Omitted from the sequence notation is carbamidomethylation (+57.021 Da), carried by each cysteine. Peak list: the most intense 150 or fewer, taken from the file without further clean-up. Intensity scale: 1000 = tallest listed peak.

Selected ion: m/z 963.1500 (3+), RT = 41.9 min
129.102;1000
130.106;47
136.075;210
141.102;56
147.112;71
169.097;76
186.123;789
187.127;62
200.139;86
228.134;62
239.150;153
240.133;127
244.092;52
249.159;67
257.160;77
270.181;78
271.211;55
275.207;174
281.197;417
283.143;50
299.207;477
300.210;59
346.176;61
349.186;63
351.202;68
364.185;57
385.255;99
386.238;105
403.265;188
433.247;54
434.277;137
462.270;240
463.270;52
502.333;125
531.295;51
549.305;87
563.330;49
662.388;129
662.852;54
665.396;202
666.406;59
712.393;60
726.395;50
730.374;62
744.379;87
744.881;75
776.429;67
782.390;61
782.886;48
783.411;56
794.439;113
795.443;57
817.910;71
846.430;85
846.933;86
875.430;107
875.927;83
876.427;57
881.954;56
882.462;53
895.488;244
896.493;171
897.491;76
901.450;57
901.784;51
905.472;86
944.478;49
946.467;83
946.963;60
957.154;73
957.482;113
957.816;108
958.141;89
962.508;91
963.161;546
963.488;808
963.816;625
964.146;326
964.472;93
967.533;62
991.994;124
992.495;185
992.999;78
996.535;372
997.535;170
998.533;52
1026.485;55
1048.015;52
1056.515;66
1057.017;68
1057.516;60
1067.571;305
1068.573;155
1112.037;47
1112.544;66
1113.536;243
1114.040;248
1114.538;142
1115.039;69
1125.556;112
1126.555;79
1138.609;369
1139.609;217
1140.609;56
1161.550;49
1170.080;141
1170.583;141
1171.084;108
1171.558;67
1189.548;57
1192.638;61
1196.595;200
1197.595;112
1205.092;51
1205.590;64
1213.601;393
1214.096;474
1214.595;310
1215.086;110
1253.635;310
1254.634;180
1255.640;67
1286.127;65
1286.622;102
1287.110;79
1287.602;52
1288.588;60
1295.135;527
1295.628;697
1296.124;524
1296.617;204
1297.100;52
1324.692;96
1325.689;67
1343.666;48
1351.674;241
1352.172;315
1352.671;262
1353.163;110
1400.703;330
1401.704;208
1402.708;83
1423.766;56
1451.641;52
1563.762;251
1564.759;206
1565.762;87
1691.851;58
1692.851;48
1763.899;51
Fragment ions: 129.10 y1-H2O | 130.11 y1-H2O 13C | 136.08 imm. Y | 141.10 b3-H2O^2 | 147.11 y1 | 169.10 b2-NH3 | 186.12 b2 | 187.13 b2 13C | 200.14 internal AK | 228.13 internal LN | 244.09 internal NE | 257.16 internal QK | 271.21 a3 | 275.21 y2 | 281.20 b3-H2O | 299.21 b3 | 300.21 b3 13C | 346.18 internal IYS-H2O | 364.19 internal IYS | 385.26 y3-H2O | 386.24 y3-NH3 | 403.27 y3 | 434.28 a4 | 462.27 b4 | 463.27 b4 13C | 502.33 y4 | 531.30 b5-H2O | 549.31 b5 | 662.39 b6 | 662.85 b12^2 | 665.40 y5 | 744.38 b13^2 | 744.88 b13^2 13C | 776.43 b7 | 782.39 y13^2 | 782.89 y13^2 13C | 794.44 y6 | 795.44 y6 13C | 817.91 b14^2 | 846.43 y14^2 | 846.93 y14^2 13C | 875.43 b15^2 | 875.93 b15^2 13C | 876.43 b15^2 13C2 | 881.95 y15^2 | 882.46 y15^2 13C | 895.49 y7 | 896.49 y7 13C | 897.49 y7 13C2 | 901.45 y23^3 | 901.78 y23^3 13C | 905.47 b8 | 944.48 b9-H2O | 946.47 b17^2 | 946.96 b17^2 13C | 957.15 p-H2O^3 | 957.48 p-H2O^3 13C | 957.82 p-H2O^3 13C2 | 991.99 y17^2 | 992.50 y17^2 13C | 993.00 y17^2 13C2 | 996.54 y8 | 997.54 y8 13C | 998.53 y8 13C2 | 1056.52 y18^2 | 1057.02 y18^2 13C | 1057.52 y18^2 13C2 | 1067.57 y9 | 1068.57 y9 13C | 1112.04 b20^2 | 1112.54 b20^2 13C | 1113.54 y19^2 | 1114.04 y19^2 13C | 1114.54 y19^2 13C2 | 1115.04 y19^2 13C3 | 1125.56 b10 | 1126.56 b10 13C | 1138.61 y10 | 1139.61 y10 13C | 1140.61 y10 13C2 | 1170.08 y20^2 | 1170.58 y20^2 13C | 1171.08 y20^2 13C2 | 1196.60 b11 | 1197.60 b11 13C | 1205.09 y21-NH3^2 | 1205.59 y21-NH3^2 13C | 1213.60 y21^2 | 1214.10 y21^2 13C | 1214.60 y21^2 13C2 | 1253.64 y11 | 1254.63 y11 13C | 1255.64 y11 13C2 | 1286.13 y22-H2O^2 | 1286.62 y22-H2O^2 13C | 1295.14 y22^2 | 1295.63 y22^2 13C | 1296.12 y22^2 13C2 | 1296.62 y22^2 13C3 | 1324.69 b12 | 1325.69 b12 13C | 1351.67 y23^2 | 1352.17 y23^2 13C | 1352.67 y23^2 13C2 | 1353.16 y23^2 13C3 | 1400.70 y12 | 1401.70 y12 13C | 1402.71 y12 13C2 | 1563.76 y13 | 1564.76 y13 13C | 1565.76 y13 13C2 | 1691.85 y14 | 1692.85 y14 13C
Top candidate: GKIYSLNEGYAKYFDAATTEYVQKK
Probability: 0.99
Mods: none | Formula: C133H199N31O41 | Monoisotopic mass: 2886.4440 Da | Source protein: Fructose-1,6-bisphosphatase isozyme 2 (FBP2, O00757) | Taxon: Homo sapiens | Measured neutral mass: 2886.428 Da | Stretches of unproven order: G1-K2, G9-Y10

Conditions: The sample is from Homo sapiens. Digested with trypsin. How were the ions fragmented? By HCD.